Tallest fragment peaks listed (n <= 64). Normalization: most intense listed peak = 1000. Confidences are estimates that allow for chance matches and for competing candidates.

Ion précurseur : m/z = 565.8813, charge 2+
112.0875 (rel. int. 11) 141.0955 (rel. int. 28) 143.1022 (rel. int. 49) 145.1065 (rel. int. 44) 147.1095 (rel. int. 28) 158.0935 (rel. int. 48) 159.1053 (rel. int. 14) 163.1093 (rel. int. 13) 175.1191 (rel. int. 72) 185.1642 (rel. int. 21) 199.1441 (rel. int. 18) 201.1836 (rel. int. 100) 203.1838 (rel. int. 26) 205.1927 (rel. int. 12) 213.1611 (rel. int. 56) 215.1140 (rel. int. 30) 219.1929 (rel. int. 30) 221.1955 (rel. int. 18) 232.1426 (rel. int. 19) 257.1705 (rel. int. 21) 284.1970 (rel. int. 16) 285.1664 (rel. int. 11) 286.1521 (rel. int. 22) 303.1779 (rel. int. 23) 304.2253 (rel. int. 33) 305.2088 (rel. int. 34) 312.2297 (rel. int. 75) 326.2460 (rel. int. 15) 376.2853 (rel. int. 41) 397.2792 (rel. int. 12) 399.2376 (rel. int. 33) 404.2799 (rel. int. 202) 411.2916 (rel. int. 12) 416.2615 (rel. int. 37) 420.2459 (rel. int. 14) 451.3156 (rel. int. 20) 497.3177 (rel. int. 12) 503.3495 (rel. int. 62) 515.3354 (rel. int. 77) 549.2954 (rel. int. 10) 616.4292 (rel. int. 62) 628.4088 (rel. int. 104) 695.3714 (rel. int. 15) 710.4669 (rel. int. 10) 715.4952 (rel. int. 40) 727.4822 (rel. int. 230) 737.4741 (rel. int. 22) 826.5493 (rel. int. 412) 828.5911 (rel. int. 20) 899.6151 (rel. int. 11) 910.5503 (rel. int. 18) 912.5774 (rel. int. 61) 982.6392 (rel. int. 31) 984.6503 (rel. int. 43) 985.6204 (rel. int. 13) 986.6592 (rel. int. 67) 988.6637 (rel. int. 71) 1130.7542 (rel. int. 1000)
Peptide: (+304.21)-VVLVLAGR
Certainty: 0.99
Modifications: an iTRAQ 8-plex tag on the N-terminus
Calculated mass: 1129.7490 Da
Precursor error: -0.8 ppm
Matched intensity: 63%
Bond coverage: 7 of 7
Taxon: Homo sapiens
Annotation: 175.1191 (y1), 232.1426 (y2), 303.1779 (y3), 416.2615 (y4), 515.3354 (y5), 628.4088 (y6), 727.4822 (y7), 404.2799 (b1), 503.3495 (b2), 616.4292 (b3), 715.4952 (b4), 828.5911 (b5), 899.6151 (b6), 158.0935 (y1-NH3), 215.1140 (y2-NH3), 285.1664 (y3-H2O), 286.1521 (y3-NH3), 399.2376 (y4-NH3), 710.4669 (y7-NH3), 376.2853 (a1), 1130.7542 (precursor), 284.1970 (int. VLA), 312.2297 (int. VLV), 326.2460 (int. LVL), 397.2792 (int. LVLA), 112.0875 (R-NH3 immonium)

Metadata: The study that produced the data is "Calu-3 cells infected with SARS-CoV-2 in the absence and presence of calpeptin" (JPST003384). The sample derives from Homo sapiens. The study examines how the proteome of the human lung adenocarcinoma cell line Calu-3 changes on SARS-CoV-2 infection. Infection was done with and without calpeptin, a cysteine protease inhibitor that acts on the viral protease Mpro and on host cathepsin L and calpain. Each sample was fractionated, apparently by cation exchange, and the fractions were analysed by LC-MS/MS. Sample conditions: strain: Calu-3; material: cells. The digest was prepared with trypsin. The measurements were made on TripleTOF 5600.